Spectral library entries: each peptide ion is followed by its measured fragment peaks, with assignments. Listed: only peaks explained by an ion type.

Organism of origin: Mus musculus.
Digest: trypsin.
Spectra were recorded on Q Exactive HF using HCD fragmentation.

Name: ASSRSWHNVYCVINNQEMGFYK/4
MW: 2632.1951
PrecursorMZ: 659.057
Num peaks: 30
102.055 8 imm. E
104.054 9 imm. M
110.072 13 imm. H
120.081 34 imm. F
129.102 71 y_1-H2O
130.087 17 y_1-NH3
136.076 54 imm. Y
147.113 27 y_1
228.134 7 int IN
292.166 11 y_2-H2O
310.176 22 y_2
406.694 7 b_7²⁺
457.244 6 y_3
463.714 40 b_8²⁺
513.249 51 b_9²⁺
514.264 27 y_4
594.779 20 b_10²⁺
637.771 6 b_11-NH3²⁺
645.305 28 y_5
646.286 100 b_11²⁺
695.819 52 b_12²⁺
752.366 6 b_13²⁺
756.337 7 y_6-H2O
774.347 22 y_6
809.389 8 b_14²⁺
812.382 9 b_7
885.383 8 y_7-NH3
902.406 6 y_7
1016.459 6 y_8
1025.486 8 b_9
Posterior probability: 99%

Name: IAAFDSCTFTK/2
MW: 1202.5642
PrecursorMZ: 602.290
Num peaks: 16
120.081 68 imm. F
129.102 41 y_1-H2O
130.086 28 y_1-NH3
147.113 40 y_1
157.134 68 a_2
185.128 100 b_2
248.161 19 y_2
256.165 23 b_3
395.228 12 y_3
496.274 11 y_4
518.264 8 b_5
686.314 28 y_6
801.345 43 y_7
948.412 32 y_8
1019.450 52 y_9
1090.487 31 y_10
Posterior probability: 99%

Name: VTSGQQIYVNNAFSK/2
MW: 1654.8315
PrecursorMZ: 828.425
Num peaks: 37
101.071 18 imm. Q
120.081 6 imm. F
129.102 17 y_1-H2O
130.086 8 y_1-NH3
136.076 5 imm. Y
145.061 10 int SG
147.113 18 y_1
173.129 24 a_2
183.113 15 b_2-H2O
186.088 9 int GQ
189.087 6 int TS
201.123 21 b_2
216.134 7 y_2-H2O
234.144 25 y_2
242.150 5 int QI
255.109 6 int SGQ-H2O
270.145 14 b_3-H2O
273.119 24 int SGQ
300.130 8 int NNA
314.146 11 int GQQ
374.168 10 int TSGQ
381.213 23 y_3
401.177 20 int SGQQ
452.250 11 y_4
473.236 10 b_5
490.263 7 int IYVN
566.294 16 y_5
584.267 6 b_6-NH3
601.293 10 b_6
663.313 8 y_6-NH3
680.335 42 y_6
779.405 42 y_7
925.438 8 y_8-NH3
942.467 100 y_8
1055.554 46 y_9
1183.610 25 y_10
1368.676 8 y_12
Posterior probability: 99%

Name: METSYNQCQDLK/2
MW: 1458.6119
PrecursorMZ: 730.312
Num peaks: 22
101.072 14 imm. Q
104.053 55 imm. M
129.102 40 y_1-H2O
130.087 35 y_1-NH3
136.076 34 imm. Y
147.113 58 y_1
233.095 96 a_2
260.197 37 y_2
261.090 100 b_2
362.137 20 b_3
375.224 17 y_3
431.162 10 b_4-H2O
503.285 12 y_4
606.292 38 y_5
717.331 11 y_6-NH3
734.353 19 y_6
831.375 11 y_7-NH3
848.393 65 y_7
1011.458 49 y_8
1098.487 57 y_9
1199.537 72 y_10
1310.577 10 y_11-H2O
Posterior probability: 99%